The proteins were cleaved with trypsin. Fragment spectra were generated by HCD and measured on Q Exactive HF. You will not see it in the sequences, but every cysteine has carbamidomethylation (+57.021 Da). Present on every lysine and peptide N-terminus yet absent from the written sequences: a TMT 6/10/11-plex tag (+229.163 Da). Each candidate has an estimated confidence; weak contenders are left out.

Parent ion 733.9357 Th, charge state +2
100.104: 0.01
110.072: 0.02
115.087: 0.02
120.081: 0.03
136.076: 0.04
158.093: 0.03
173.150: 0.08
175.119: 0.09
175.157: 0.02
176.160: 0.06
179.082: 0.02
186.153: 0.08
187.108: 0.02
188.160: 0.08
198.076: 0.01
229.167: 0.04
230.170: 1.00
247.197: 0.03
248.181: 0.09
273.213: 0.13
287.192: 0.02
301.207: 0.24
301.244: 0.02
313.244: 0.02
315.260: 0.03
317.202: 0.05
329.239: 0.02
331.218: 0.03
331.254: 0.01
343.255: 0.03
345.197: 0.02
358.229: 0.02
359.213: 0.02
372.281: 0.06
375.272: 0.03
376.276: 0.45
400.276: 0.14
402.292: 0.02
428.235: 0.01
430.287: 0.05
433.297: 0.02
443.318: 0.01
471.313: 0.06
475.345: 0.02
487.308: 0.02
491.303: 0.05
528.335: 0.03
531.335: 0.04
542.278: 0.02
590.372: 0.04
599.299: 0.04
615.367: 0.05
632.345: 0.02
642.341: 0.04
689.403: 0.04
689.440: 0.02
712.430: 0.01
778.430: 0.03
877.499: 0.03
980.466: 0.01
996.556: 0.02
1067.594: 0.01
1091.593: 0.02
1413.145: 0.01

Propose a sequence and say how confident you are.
{"AVAGSYVVDK": "99%"}

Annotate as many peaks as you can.
230.170: tag ion
376.276: y1
301.207: b1
400.276: b2
273.213: a1
372.281: a2
471.313: b3
491.303: y2
615.367: b5
590.372: y3
136.076: Imm-Y
877.499: b7
528.335: b4
778.430: b6
689.440: y4
996.556: y7
1091.593: b9
1067.594: y8
443.318: a3

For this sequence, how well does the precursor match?
Theoretical m/z = 733.9346, thus error = +1.5 ppm.

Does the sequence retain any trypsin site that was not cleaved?
None present.

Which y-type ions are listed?
y1, y2, y3, y4, y7 and y8.

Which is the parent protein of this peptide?
aspartate carbamoyltransferase (EMIHUDRAFT_53510, R1FEQ4), residues 250 to 259.